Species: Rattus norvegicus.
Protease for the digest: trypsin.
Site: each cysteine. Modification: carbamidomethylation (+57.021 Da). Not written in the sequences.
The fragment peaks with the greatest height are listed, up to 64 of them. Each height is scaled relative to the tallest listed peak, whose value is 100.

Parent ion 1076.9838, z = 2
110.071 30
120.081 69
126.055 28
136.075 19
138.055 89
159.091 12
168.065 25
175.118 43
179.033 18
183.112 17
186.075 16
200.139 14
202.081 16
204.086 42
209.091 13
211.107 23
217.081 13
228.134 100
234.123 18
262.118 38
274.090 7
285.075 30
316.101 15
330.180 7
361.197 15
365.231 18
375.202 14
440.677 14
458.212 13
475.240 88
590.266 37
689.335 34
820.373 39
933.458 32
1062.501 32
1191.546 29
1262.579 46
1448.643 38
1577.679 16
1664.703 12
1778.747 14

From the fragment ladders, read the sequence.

Precursor neutral mass is 2151.953 Da (m/z 1076.9838, charge state 2+).

From a start of water plus a proton (19.018), the y ions read from the C-terminal end:
y1 175.118: +156.100 = R
y2 361.197: +186.079 = W
y3 475.240: +114.043 = N
y4 590.266: +115.026 = D
y5 689.335: +99.069 = V
y6 820.373: +131.038 = M
y7 933.458: +113.085 = L/I
y8 1062.501: +129.043 = E
y9 1191.546: +129.045 = E
y10 1262.579: +71.033 = A
y ion 1448.643: +186.064 = tentatively W, or A + D, or E + G, order unknown
y ion 1577.679: +129.036 = E
y ion 1664.703: +87.024 = S
y ion 1778.747: +114.044 = N
Going from the last y ion to the whole peptide (MH+): 374.21 = residues left unassigned

b series, read from the N-terminus, beginning at a proton (1.007):
b2 228.134: +227.127 = tentatively A + R, or L/I + N, or Q + V, order unknown
b3 375.202: +147.068 = F

From these steps alone: (227.127 Da)FNSE(186.064 Da)AEELMVDNWR. Leu and Ile weigh the same, so both are written L.

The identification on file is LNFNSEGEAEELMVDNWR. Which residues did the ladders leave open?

Gap 227.127 -> LN (227.127)
Gap 186.064 -> GE (186.064)
Its calculated mass is 2151.953 Da, and the precursor gives 2151.953.

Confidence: 99%
Peak identities: 175.118 [y1]; 361.197 [y2]; 475.240 [y3]; 590.266 [y4]; 689.335 [y5]; 820.373 [y6]; 933.458 [y7]; 1062.501 [y8]; 1191.546 [y9]; 1262.579 [y10]; 1448.643 [y12]; 1577.679 [y13]; 1664.703 [y14]; 1778.747 [y15]; 228.134 [b2]; 375.202 [b3]; 458.212 [y3-NH3]; 211.107 [b2-NH3]; 200.139 [a2]; 202.081 [internal-NS]; 217.081 [internal-SE]; 234.123 [internal-NF-CO]; 262.118 [internal-NF]; 120.081 [immonium F]; 159.091 [immonium W]